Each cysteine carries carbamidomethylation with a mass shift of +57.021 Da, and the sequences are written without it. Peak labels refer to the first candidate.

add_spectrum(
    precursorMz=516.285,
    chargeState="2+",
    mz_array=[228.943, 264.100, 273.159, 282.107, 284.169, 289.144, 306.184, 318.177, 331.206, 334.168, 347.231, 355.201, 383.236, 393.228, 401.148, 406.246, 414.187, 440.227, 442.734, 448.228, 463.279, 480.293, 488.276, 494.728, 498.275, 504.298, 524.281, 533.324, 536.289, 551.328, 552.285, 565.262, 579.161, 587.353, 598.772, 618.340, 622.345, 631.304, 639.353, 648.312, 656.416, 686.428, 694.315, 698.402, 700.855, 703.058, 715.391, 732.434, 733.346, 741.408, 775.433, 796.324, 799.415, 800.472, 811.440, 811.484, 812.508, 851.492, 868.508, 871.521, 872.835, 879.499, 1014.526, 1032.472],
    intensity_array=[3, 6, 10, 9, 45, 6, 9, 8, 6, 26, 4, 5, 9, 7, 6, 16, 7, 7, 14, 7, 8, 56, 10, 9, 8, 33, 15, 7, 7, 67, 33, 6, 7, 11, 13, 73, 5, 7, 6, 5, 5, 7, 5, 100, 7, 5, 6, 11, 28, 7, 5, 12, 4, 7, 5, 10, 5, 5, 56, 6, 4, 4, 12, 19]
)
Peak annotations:
* 284.17 = y2
* 306.18 = a3
* 383.24 = y3
* 406.25 = y7^2
* 480.29 = y4
* 551.33 = y5
* 552.29 = b5
* 698.40 = y6
* 811.48 = y7
* 851.49 = y8-NH3
* 868.51 = y8
Best candidate: YGLFAPVHK, probability 90%
Mods: none | Matched intensity: 44% | Backbone bonds with an ion: 7 of 8 | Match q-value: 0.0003 | Precursor neutral mass: 1030.555 Da | Residues the ladder does not order: H8-K9

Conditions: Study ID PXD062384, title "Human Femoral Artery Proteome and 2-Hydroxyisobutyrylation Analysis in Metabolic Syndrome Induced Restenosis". Sample source (organism): Homo sapiens. Proteolytic enzyme: trypsin. The instrument used was timsTOF Pro. Processing: isotope clusters collapsed and converted to charge 1; other peaks left as measured.